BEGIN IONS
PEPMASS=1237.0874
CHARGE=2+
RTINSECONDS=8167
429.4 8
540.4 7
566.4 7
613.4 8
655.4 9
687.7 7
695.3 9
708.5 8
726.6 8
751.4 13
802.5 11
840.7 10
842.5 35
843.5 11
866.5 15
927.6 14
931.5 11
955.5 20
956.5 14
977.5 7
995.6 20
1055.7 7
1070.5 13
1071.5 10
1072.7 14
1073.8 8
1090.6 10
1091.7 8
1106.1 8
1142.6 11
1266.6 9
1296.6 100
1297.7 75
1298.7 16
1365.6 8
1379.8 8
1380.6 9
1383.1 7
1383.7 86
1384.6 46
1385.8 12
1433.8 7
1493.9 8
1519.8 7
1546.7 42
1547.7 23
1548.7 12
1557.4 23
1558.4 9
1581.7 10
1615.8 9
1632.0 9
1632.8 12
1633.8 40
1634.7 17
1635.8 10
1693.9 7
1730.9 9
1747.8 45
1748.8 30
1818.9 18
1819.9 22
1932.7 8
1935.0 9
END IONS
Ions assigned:
m/z 566.4: y4
m/z 695.3: y5 +E
m/z 842.5: y6 +F
m/z 955.5: y7 +I
m/z 1070.5: y8 +D
m/z 1296.6: y10 +PE
m/z 1383.7: y11 +S
m/z 1546.7: y12 +Y
m/z 1633.8: y13 +S
m/z 1747.8: y14 +N
m/z 1818.9: y15 +A
m/z 655.4: b6
m/z 726.6: b7 +A
m/z 840.7: b8 +N
m/z 927.6: b9 +S
m/z 1090.6: b10 +Y
m/z 1632.0: b15
m/z 1365.6: y11-H2O
m/z 1615.8: y13-H2O
m/z 708.5: b7-H2O
m/z 1072.7: b10-H2O
m/z 843.5: y6 isotope
m/z 956.5: y7 isotope
m/z 1071.5: y8 isotope
m/z 1073.8: b10-H2O isotope
m/z 1091.7: b10 isotope
m/z 1297.7: y10 isotope
m/z 1384.6: y11 isotope
m/z 1547.7: y12 isotope
m/z 1634.7: y13 isotope
m/z 1748.8: y14 isotope
m/z 1819.9: y15 isotope
Candidate sequences: {"LPMLSLANSYSPEDIFEFDER": 0.99}
Chemical formula: C111H165N25O37S
Precursor error: +3.4 ppm
Intensity explained: 70%
Bond coverage: 11 of 20
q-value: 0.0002
Protein match: DNA ligase (ligA, Q6MRL9)
Position in protein: 93-113
Species: Bdellovibrio bacteriovorus
Measured neutral mass: 2472.160 Da
Residues whose order the peaks leave open: L1-L6, P12-E13, F18-R21

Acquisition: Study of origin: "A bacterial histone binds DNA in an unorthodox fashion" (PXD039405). Experimental condition: organism: Bdellovibrio bacteriovorus; material: cells; extract: sucrose gradient top fraction (soluble cytosolic proteins); method: LTQ Orbitrap Velos, CID, 120 min stepped gradient. Proteins were cut into peptides with trypsin. The data were collected using CID fragmentation. The fragment scans are low resolution (about ±0.5 m/z).